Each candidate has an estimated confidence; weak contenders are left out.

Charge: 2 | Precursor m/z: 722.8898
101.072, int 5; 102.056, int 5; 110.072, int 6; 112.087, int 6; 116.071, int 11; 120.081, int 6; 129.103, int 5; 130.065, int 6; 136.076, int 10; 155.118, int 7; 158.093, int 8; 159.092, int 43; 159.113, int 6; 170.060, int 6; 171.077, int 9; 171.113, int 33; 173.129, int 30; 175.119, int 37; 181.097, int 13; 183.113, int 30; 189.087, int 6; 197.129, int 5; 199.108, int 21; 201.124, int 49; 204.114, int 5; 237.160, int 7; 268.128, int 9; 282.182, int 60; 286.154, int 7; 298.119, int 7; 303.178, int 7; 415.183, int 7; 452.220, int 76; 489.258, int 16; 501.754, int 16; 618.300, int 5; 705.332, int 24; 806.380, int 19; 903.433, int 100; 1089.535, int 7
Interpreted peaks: 175.119 (y1 +R); 303.178 (y2 +Q); 489.258 (y3 +W); 618.300 (y4 +E); 705.332 (y5 +S); 806.380 (y6 +T); 903.433 (y7 +P); 452.220 (y7++); 501.754 (y8++ +V); 1089.535 (y9 +S); 158.093 (y1-NH3); 286.154 (y2-NH3); 171.077 (int TS-H2O); 171.113 (int PT-CO); 173.129 (int LS-CO); 181.097 (int PT-H2O); 183.113 (int LS-H2O); 189.087 (int TS); 197.129 (int VP); 199.108 (int PT); 201.124 (int LS); 415.183 (int PTSE); 101.072 (imm(Q)); 102.056 (imm(E)); 112.087 (imm(R-NH3)); 159.092 (imm(W))
First choice: NKLSVPTSEWQR
Confidence: 80%
Next best: KNLSVPTSEWQR (10%)
These differ by one swap of neighbours.

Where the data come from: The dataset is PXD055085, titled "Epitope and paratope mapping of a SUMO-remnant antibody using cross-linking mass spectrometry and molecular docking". Species: Oryctolagus sp. 'Rabbit_OD'. Protein digestion was performed with trypsin. The technique used to fragment the peptides was HCD.